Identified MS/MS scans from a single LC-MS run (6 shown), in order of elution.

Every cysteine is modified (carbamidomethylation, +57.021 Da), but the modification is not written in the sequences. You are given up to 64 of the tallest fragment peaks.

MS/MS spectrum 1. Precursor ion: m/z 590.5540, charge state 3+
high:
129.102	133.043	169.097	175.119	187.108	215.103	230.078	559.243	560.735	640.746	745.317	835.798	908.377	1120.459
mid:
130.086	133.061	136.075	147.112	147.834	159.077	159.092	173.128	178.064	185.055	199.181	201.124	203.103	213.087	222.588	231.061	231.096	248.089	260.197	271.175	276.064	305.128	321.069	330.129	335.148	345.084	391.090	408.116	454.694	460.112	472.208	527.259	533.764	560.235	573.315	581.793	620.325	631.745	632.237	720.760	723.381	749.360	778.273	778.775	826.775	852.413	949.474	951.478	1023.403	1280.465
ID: VDDCCPDYWSHCR
Assignment confidence: secure
PTMs: only the fixed ones | Precursor mass error: +0.5 ppm | Bonds covered: 12 of 12 | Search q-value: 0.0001
Peak labels:
133.043,imm C(cam)
136.075,imm Y
159.092,imm W
175.119,y1
187.108,a2
213.087,internal-PD
215.103,b2
231.061,internal-DD
276.064,internal-DC
321.069,internal-CC
330.129,b3
335.148,y2
391.090,internal-DDC
454.694,y6++
472.208,y3
559.243,y4
560.735,y8++
631.745,y9-H2O++
632.237,y9-NH3++
640.746,y9++
720.760,y10++
745.317,y5
778.273,y11++
778.775,y11++ M+1
826.775,y12-H2O++
835.798,y12++
908.377,y6
1023.403,y7
1120.459,y8

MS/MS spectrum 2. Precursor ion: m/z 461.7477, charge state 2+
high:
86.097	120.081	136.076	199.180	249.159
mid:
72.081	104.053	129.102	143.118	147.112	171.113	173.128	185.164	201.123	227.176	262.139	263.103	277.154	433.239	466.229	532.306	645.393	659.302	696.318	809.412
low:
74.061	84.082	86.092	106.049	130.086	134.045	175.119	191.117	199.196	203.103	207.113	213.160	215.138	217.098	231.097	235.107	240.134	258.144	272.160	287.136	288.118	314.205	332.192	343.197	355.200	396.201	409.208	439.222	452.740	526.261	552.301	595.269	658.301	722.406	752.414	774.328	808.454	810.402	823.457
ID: ILTEGFDK
Assignment confidence: secure
PTMs: none | Precursor mass error: +0.1 ppm | Bonds covered: 6 of 7 | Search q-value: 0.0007
Peak labels:
74.061,imm T
84.082,imm K-NH3
86.097,imm L/I
120.081,imm F
129.102,y1-H2O
130.086,y1-NH3
147.112,y1
199.180,a2
203.103,internal-TE-CO
215.138,internal-LT
227.176,b2
231.097,internal-TE
235.107,internal-FD-CO
262.139,y2
263.103,internal-FD
288.118,internal-TEG
396.201,y7-H2O++
409.208,y3
452.740,prec-H2O++
466.229,y4
595.269,y5
696.318,y6

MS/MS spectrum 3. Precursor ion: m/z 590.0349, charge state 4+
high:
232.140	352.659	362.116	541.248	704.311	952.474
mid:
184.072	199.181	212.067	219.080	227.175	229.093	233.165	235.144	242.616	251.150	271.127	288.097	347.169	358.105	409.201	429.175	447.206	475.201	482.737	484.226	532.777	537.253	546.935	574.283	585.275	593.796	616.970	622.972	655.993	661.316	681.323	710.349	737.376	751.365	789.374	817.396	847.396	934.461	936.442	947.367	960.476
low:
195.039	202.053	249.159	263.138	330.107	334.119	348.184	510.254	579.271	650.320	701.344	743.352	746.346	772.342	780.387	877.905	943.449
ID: NNYVLDHTVDIHFQSPENSK
Assignment confidence: secure
PTMs: none | Precursor mass error: +0.9 ppm | Bonds covered: 13 of 19 | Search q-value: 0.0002
Peak labels:
212.067,b2-NH3
229.093,b2
348.184,y3
537.253,y9++
546.935,y14+++
574.283,y5
585.275,y15+++
593.796,y10++
622.972,y16+++
655.993,y17+++
661.316,y6
710.349,y18+++
751.365,y13++
772.342,y7-NH3
789.374,y7
936.442,y8

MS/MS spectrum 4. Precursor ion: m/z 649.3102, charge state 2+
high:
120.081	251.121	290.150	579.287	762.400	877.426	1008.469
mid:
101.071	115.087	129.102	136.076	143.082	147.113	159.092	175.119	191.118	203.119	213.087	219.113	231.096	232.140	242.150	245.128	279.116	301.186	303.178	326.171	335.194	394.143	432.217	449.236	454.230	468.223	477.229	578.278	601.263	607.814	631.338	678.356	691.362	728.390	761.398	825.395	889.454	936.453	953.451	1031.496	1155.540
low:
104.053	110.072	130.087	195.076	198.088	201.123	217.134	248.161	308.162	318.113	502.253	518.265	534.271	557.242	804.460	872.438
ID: AAFMDAIENSTK
Assignment confidence: secure
PTMs: none | Precursor mass error: +3.0 ppm | Bonds covered: 10 of 11 | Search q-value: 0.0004
Peak labels:
104.053,imm M
115.087,a2
120.081,imm F
129.102,y1-H2O
130.087,y1-NH3
143.082,b2
147.113,y1
191.118,internal-AF-CO
219.113,internal-AF
248.161,y2
251.121,internal-FM-CO
279.116,internal-FM
290.150,b3
318.113,internal-MDA
335.194,y3
394.143,internal-FMD
449.236,y4
578.278,y5
691.362,y6
762.400,y7
877.426,y8
1008.469,y9
1155.540,y10

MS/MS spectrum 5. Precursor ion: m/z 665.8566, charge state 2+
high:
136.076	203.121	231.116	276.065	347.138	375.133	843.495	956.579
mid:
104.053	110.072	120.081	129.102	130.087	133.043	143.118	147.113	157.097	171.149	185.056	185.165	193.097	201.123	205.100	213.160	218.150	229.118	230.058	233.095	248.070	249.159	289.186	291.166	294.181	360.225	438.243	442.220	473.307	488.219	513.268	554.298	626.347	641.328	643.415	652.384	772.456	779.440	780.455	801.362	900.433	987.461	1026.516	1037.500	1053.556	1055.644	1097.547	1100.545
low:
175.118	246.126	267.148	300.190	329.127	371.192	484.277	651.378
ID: CDVIAEGIIAAAK
Assignment confidence: secure
PTMs: only the fixed ones | Precursor mass error: +1.8 ppm | Bonds covered: 10 of 12 | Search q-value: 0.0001
Peak labels:
129.102,y1-H2O
130.087,y1-NH3
133.043,a1
147.113,y1
185.165,internal-VI-CO
201.123,y2-NH3
213.160,internal-VI
218.150,y2
248.070,a2
276.065,b2
289.186,y3
347.138,a3
360.225,y4
371.192,internal-IAEG
375.133,b3
473.307,y5
488.219,b4
643.415,y7
772.456,y8
843.495,y9
956.579,y10
1055.644,y11

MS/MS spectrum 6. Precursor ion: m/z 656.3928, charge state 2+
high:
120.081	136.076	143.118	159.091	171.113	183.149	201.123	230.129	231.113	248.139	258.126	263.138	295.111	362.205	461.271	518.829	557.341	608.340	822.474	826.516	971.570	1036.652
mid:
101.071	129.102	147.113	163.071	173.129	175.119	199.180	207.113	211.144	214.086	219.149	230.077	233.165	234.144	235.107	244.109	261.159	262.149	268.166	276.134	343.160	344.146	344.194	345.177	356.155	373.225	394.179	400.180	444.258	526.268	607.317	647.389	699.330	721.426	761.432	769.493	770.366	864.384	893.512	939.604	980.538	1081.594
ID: QFPLGLVLAPTR
Assignment confidence: secure
PTMs: none | Precursor mass error: -0.0 ppm | Bonds covered: 7 of 11 | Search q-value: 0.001
Peak labels:
101.071,a1
120.081,imm F
175.119,y1
248.139,a2
258.126,b2-H2O
268.166,internal-PLG
276.134,b2
444.258,y4
518.829,y10++
526.268,b5-NH3
557.341,y5
647.389,prec-H2O++
769.493,y7
826.516,y8
939.604,y9
1036.652,y10

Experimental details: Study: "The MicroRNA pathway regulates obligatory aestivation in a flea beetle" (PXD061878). Sample: Psylliodes chrysocephalus. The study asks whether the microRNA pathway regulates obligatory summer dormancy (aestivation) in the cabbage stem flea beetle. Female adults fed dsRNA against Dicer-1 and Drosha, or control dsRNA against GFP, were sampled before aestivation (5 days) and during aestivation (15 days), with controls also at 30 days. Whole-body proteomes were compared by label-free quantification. Conditions of this sample: material: whole body, adult females (pool of 4). Proteins were proteolysed with trypsin. These are HCD spectra acquired on Q Exactive.